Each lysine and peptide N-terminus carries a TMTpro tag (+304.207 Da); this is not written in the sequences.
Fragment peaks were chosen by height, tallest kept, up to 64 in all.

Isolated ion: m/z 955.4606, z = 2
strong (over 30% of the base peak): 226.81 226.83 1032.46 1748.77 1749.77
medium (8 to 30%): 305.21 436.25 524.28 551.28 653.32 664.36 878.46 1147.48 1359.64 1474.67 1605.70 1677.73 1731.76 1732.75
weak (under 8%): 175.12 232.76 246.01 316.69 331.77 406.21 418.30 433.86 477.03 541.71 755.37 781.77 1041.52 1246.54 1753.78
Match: MDLVDYSEETFTR (confidence 99%)
Mods: only the fixed ones; Formula: C77[13C]7H129N17[15N]2O29S; Precursor error: -1.7 ppm; Intensity explained: 41%; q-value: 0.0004; Neutral mass: 1908.907 Da
Interpreted peaks: 175.12: y1 | 524.28: y4 | 653.32: y5 | 1032.46: y8 | 1147.48: y9 | 1246.54: y10 | 1359.64: y11 | 1474.67: y12 | 436.25: b1 | 551.28: b2 | 664.36: b3 | 878.46: b5 | 1041.52: b6 | 406.21: y3-NH3 | 305.21: intact tag

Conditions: The digesting enzyme was trypsin. The instrument in this experiment was Orbitrap Fusion Lumos.